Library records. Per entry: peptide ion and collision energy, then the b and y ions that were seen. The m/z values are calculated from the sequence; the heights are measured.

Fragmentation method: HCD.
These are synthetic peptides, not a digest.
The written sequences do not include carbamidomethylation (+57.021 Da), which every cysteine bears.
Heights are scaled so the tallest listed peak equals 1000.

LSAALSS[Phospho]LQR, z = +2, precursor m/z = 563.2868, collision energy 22
175.1190 | 170 "y1",
201.1234 | 300 "b2",
272.1605 | 190 "b3",
303.1775 | 150 "y2",
343.1976 | 540 "b4",
392.1917 | 110 "y6++",
456.2816 | 320 "b5",
463.2288 | 430 "y8++",
506.7448 | 300 "y9++",
583.2599 | 240 "y4",
670.2920 | 1000 "y5",
783.3760 | 820 "y6",
854.4131 | 560 "y7",
925.4503 | 630 "y8",
1012.4823 | 370 "y9"

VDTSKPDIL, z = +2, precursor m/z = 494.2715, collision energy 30
132.1019 | 710 "y1",
215.1026 | 990 "b2",
245.1860 | 80 "y2",
316.1503 | 70 "b3",
372.1821 | 30 "b7++",
387.2238 | 30 "y7++",
403.1823 | 40 "b4",
428.7242 | 20 "b8++",
457.2657 | 560 "y4",
531.2773 | 60 "b5",
585.3607 | 200 "y5",
628.3301 | 10 "b6",
672.3926 | 300 "y6",
743.3570 | 300 "b7",
773.4404 | 1000 "y7",
856.4411 | 370 "b8",
888.4673 | 720 "y8"

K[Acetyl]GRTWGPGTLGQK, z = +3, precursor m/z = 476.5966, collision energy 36
147.1128 | 410 "y1",
228.1343 | 60 "b2",
275.1714 | 110 "y2",
332.1928 | 510 "y3",
336.1848 | 30 "b5++",
350.7030 | 390 "y7++",
384.2354 | 120 "b3",
445.2769 | 270 "y4",
485.2831 | 320 "b4",
546.3246 | 170 "y5",
603.3461 | 730 "y6",
629.3386 | 120 "y12++",
671.3624 | 220 "b5",
700.3988 | 740 "y7",
728.3839 | 1000 "b6",
757.4203 | 210 "y8",
983.5057 | 60 "b9"

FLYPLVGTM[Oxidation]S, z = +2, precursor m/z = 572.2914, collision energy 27
106.0499 | 100 "y1",
253.0853 | 410 "y2",
261.1598 | 1000 "b2",
354.1329 | 90 "y3",
411.1544 | 390 "y4",
424.2231 | 180 "b3",
510.2228 | 200 "y5",
521.2758 | 50 "b4",
623.3069 | 30 "y6",
634.3599 | 120 "b5",
720.3597 | 610 "y7",
733.4283 | 260 "b6",
790.4498 | 40 "b7",
883.4230 | 230 "y8",
891.4974 | 50 "b8"

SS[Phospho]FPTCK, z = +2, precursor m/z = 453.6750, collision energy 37
147.1128 | 120 "y1",
253.1256 | 280 "y4++",
255.0377 | 40 "b2",
307.1435 | 640 "y2",
408.1911 | 380 "y3",
505.2439 | 1000 "y4",
652.3123 | 40 "y5"